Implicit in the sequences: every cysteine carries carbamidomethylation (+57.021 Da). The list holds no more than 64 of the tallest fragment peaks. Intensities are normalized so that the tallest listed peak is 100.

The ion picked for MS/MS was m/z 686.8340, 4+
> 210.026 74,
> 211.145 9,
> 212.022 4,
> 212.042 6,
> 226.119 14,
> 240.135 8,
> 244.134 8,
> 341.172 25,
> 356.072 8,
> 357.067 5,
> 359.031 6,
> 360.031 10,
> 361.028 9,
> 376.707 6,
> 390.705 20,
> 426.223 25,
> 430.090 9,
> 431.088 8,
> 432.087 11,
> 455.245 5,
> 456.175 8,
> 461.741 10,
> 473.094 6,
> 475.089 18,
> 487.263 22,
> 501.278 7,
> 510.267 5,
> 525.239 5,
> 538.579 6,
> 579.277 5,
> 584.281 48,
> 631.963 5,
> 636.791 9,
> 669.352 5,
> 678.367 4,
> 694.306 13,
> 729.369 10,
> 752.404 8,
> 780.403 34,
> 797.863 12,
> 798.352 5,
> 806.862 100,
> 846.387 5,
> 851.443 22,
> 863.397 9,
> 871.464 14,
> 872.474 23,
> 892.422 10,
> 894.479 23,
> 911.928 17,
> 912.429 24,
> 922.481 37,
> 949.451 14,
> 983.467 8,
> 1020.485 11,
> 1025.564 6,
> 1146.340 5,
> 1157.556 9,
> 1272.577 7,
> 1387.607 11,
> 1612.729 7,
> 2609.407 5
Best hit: NRPSEPVAAPLPQN(deam)DHAGYGGQPAGSR (very high)
Mods: deamidation on N14
Molecular formula: C116H178N38O40
Precursor error: +0.2 ppm
Backbone bonds with an ion: 15 of 26
Precursor neutral mass: 2743.307 Da
Explained peaks:
- 211.145: int PL
- 226.119: int PQ
- 240.135: int AAP
- 244.134: y5++
- 341.172: b6++
- 390.705: b7++
- 426.223: b8++
- 456.175: int PQN(deam)D
- 461.741: b9++
- 487.263: y5
- 510.267: b10++
- 579.277: y12++
- 584.281: b5
- 631.963: y19+++
- 636.791: y13++
- 694.306: y14++
- 729.369: y8
- 752.404: a7
- 780.403: b7
- 797.863: y16-H2O++
- 798.352: y16-NH3++
- 806.862: y16++
- 851.443: b8
- 863.397: y17++
- 892.422: y9
- 894.479: a9
- 911.928: y18++
- 912.429: y18++ 13C
- 922.481: b9
- 949.451: y10
- 1020.485: y11
- 1157.556: y12
- 1272.577: y13
- 1387.607: y14
- 1612.729: y16

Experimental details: The sample material stems from Arabidopsis thaliana. Flowers ground in liquid nitrogen, lysed, anti-GFP or anti-FLAG magnetic microbead IP (μMACS), elution, trypsin digestion; nanoLC-MS/MS on EASY-nanoLC-1000 with Q Exactive Plus; Mascot/Proline, spectral counting. Protease: trypsin.